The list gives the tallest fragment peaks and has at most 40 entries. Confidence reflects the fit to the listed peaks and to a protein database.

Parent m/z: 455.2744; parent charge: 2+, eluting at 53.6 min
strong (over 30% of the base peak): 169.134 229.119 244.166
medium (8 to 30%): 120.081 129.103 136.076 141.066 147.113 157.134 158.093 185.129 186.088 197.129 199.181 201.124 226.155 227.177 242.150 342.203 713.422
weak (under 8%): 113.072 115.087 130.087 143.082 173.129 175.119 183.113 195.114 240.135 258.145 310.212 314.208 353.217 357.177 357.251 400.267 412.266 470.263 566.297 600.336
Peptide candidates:
1. PVIAGLDPK (confidence 98%)
Modified residues: none; Theoretical neutral mass: 908.5331 Da; Intensity explained: 44%; Backbone bonds with an ion: 4 of 8; Taxon: Homo sapiens; Order not shown by the fragments: P1-V2, A4-D7
Marked peaks:
mz,ion
129.103,y1-H2O
130.087,y1-NH3
147.113,y1
169.134,a2
197.129,b2
226.155,y2-H2O
242.150,int IAG
244.166,y2
310.212,b3
357.177,int AGLD
600.336,y6
713.422,y7

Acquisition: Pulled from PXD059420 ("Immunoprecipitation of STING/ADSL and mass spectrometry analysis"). Sample organism: Homo sapiens. The sample: strain: BT-549; material: cells; genotype: Flag-STING expression; treatment: anti-Flag immunoprecipitation. Proteins were cut into peptides with trypsin. Instrument and fragmentation method: LTQ Orbitrap Elite, HCD.